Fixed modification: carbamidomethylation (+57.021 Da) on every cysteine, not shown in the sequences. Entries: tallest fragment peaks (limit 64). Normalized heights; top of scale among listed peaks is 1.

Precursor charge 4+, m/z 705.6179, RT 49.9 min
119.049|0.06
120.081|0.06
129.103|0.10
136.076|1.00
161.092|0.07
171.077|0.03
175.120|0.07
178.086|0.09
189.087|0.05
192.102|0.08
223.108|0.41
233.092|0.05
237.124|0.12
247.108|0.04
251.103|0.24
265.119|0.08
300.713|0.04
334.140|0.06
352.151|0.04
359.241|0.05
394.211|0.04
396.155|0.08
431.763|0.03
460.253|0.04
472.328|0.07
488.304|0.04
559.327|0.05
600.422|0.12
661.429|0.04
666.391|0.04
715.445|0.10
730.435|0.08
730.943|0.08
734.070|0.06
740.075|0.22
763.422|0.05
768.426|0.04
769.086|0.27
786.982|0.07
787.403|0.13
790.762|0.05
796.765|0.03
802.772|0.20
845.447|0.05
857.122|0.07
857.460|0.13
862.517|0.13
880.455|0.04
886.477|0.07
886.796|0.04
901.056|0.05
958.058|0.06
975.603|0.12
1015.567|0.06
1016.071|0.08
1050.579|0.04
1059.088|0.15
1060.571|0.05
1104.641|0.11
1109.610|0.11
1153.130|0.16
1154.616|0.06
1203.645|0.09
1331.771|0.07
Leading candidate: YSYTSTSDDNLLKNIELFDKLALR (0.99)
Precursor mass error: +1.3 ppm | Share of listed intensity explained: 81% | Order taken from the database: Y1-S2, D9-L11, N14-I15, A22-L23
Identified fragments: 136.076 is immonium Y, 223.108 is a2, 769.086 is y20+++, 251.103 is b2, 740.075 is y19+++, 802.772 is y21+++, 1153.130 is y20++, 1059.088 is y18++, 862.517 is y7, 857.460 is y22+++ iso1, 975.603 is y8, 600.422 is y5, 237.124 is internal-YT-CO, 1104.641 is y9, 1109.610 is y19++, 715.445 is y6, 1203.645 is y21++, 1016.071 is y17++ iso1, 730.943 is y12++ iso1, 396.155 is b3-H2O, 265.119 is internal-YT, 730.435 is y12++, 857.122 is y22+++, 472.328 is y4, 175.120 is y1, 161.092 is internal-TS-CO, 786.982 is y13++, 1331.771 is y11, 958.058 is y16++, 120.081 is immonium F, 334.140 is internal-SYT-H2O, 1015.567 is y17++, 189.087 is internal-TS, 359.241 is y3, 233.092 is b2-H2O, 488.304 is y8++, 666.391 is y11++, 247.108 is internal-YT-H2O, 352.151 is internal-SYT, 1050.579 is y18-NH3++, 300.713 is y5++, 171.077 is internal-TS-H2O, 431.763 is y7++

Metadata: Biological source: Homo sapiens. For digestion, trypsin was used. Fragmented using HCD.